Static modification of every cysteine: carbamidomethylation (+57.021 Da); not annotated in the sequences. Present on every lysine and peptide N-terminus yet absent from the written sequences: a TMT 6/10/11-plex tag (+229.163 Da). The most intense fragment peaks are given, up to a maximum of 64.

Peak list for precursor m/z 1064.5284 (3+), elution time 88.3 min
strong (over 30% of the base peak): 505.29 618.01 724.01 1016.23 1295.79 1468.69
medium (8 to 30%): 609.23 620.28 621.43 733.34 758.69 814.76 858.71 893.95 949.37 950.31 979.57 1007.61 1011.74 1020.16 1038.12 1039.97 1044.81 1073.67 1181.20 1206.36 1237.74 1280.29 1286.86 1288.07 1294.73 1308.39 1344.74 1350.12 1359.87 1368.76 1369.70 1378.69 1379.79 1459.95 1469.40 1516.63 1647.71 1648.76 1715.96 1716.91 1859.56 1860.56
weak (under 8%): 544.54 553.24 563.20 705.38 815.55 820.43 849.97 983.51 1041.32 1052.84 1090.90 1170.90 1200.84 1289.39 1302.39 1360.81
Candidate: EGFGLSENPFASLS(ph)PDEQKDEK
Confidence: 0.90
Other candidates: EGFGLSENPFAS(ph)LSPDEQKDEK (0.05)
The peaks do not settle the modification site.
Mods: phosphorylation on S14 | Monoisotopic mass: 3190.5680 Da | Error: -1.4 ppm | Explained intensity: 45% | Bond coverage: 8 of 21 | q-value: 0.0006 | Species: Homo sapiens | Measured neutral mass: 3190.563 Da | Stretches of unproven order: E1-F3, G4-S6, N8-A11, S12-S14, P15-D16, Q18-D20, E21-K22
Peak annotations (top candidate): y2 = 505.29; y5^2 = 553.24; b3 = 563.20; y6^2 = 618.01; y3 or b4 = 620.28; a5 = 705.38; y8^2 = 724.01; b5 or b12^2 = 733.34; b6 = 820.43; y12-H3PO4^2 = 893.95; b7 = 949.37; b16^2 = 979.57; y13-H2O^2 = 1007.61; y14-H3PO4^2 or y13^2 = 1016.23; y17-H3PO4^2 = 1181.20; b19-H3PO4^2 or y18-H3PO4^2 = 1237.74; y18^2 or b19^2 = 1286.86; b21-H3PO4^2 = 1359.87; b11 = 1378.69; y20-H2O^2 = 1379.79; b14-H3PO4 = 1647.71; y11-H3PO4 = 1715.96; y11-H3PO4 isotope = 1716.91

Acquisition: organism=Homo sapiens. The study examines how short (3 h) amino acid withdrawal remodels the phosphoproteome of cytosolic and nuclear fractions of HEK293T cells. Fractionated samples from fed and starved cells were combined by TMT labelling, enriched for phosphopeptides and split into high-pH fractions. Experimental condition: strain: HEK293T; material: cells; extract: phosphopeptide enrichment (Fe-NTA); fraction: 6. enzyme=trypsin. Instrument and fragmentation method: Orbitrap Fusion Lumos, CID. The fragment scans are low resolution (about ±0.5 m/z).